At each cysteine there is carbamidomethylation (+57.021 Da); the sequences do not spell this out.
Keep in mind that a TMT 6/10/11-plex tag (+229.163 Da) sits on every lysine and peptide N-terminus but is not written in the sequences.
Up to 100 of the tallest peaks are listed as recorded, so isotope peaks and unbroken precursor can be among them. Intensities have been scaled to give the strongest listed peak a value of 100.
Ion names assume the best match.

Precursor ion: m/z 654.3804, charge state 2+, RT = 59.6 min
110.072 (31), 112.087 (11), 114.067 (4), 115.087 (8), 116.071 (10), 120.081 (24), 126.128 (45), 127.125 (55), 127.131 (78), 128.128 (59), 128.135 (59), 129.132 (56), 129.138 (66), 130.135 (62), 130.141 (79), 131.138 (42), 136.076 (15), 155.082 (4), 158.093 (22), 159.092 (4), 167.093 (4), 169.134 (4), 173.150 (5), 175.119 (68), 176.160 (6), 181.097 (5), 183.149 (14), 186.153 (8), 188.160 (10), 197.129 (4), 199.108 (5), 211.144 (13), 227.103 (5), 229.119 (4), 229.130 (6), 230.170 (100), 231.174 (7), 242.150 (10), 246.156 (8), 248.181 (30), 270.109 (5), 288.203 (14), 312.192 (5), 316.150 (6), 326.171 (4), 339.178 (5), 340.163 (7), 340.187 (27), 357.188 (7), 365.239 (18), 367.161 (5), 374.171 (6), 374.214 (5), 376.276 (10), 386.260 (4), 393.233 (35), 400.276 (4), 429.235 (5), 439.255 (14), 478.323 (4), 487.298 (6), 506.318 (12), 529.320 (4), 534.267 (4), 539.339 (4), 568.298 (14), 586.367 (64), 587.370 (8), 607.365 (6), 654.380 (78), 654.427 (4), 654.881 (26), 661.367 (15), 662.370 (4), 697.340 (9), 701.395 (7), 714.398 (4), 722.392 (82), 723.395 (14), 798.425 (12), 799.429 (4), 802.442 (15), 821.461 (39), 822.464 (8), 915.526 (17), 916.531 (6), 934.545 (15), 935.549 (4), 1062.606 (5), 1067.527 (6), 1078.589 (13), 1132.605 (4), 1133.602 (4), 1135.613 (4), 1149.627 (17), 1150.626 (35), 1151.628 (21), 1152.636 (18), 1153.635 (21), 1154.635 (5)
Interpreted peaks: 175.119 y1 +R, 246.156 y2 +A, 374.214 y3 +Q, 487.298 y4 +L, 586.367 y5 +V, 701.395 y6 +D, 802.442 y7 +T, 915.526 y8 +I, 393.233 b1 +Y, 506.318 b2 +I, 607.365 b3 +T, 722.392 b4 +D, 821.461 b5 +V, 934.545 b6 +L, 1062.606 b7 +Q, 158.093 y1-NH3, 229.130 y2-NH3, 357.188 y3-NH3, 365.239 a1, 478.323 a2, 654.380 parent 2+, 242.150 internal LQ, 316.150 internal TDV, 429.235 internal ITDV, 112.087 imm R-NH3, 136.076 imm Y, 230.170 whole tag, 126.128 tag reporter, 127.125 tag reporter, 127.131 tag reporter, 128.128 tag reporter, 128.135 tag reporter, 129.132 tag reporter, 129.138 tag reporter, 130.135 tag reporter, 130.141 tag reporter, 131.138 tag reporter, 231.174 whole tag isotope, 587.370 y5 isotope, 654.881 parent 2+ isotope, 723.395 b4 isotope, 822.464 b5 isotope, 916.531 y8 isotope, 935.549 b6 isotope
Best match: YITDVLQAR (99%)
Formula: C56[13C]4H99N14[15N]O17 | Calculated monoisotopic mass: 1306.7448 Da | Error: +1.1 ppm | Cleavages seen: 8 of 8

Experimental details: Taxonomy: Synechococcus elongatus PCC 7942 = FACHB-805. Proteomic analysis of a Synechococcus elongatus PCC 7942 strain engineered for inducible sucrose secretion, to see how sucrose export changes the proteome. Samples were TMT-labelled and pooled, so the single run holds several conditions mixed together. Sample details: strain: PCC 7942. The sample was digested using trypsin. Spectrometer: Q Exactive HF.